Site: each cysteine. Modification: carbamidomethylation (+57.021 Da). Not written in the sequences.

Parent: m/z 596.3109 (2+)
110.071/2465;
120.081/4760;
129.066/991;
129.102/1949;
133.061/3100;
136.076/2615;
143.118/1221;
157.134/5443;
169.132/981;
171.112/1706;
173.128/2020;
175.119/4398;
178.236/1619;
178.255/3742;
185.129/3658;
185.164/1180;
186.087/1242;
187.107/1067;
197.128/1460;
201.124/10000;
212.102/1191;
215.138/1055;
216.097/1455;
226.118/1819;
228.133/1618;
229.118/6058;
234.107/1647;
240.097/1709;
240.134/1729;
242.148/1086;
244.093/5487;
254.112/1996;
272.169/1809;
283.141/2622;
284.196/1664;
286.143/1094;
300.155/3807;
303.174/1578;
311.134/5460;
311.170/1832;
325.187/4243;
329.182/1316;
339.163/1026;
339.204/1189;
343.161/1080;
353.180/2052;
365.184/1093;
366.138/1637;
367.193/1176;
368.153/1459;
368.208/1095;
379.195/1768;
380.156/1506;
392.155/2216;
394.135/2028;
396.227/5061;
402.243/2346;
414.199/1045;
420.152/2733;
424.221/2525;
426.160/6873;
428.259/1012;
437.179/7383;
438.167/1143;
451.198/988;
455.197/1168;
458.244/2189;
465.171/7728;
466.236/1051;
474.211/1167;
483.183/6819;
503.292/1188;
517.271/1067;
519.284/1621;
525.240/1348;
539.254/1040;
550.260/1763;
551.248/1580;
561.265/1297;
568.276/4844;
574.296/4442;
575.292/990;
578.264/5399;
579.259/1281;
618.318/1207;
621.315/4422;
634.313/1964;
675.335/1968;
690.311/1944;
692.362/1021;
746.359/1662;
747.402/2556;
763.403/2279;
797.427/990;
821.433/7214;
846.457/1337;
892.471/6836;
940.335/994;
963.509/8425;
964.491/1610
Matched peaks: 175.119: y1, 272.169: y2, 458.244: y3, 621.315: y4, 821.433: y6, 892.471: y7, 963.509: y8, 229.118: b2, 300.155: b3, 353.180: b4-H2O, 201.124: a2, 136.076: Imm-Y
Best candidate: DLAASLYWPR - 99%
PTMs: none
Chemical formula: C56H82N14O15
Calculated monoisotopic mass: 1190.6084 Da
Precursor mass error: -1.0 ppm
Bonds covered: 7 of 9
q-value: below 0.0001
Order taken from the database: D1-L2, S5-L6

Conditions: Sample organism: Moorella thermoacetica ATCC 39073. Digest: trypsin. MS/MS on Orbitrap Fusion Lumos, fragmentation by HCD.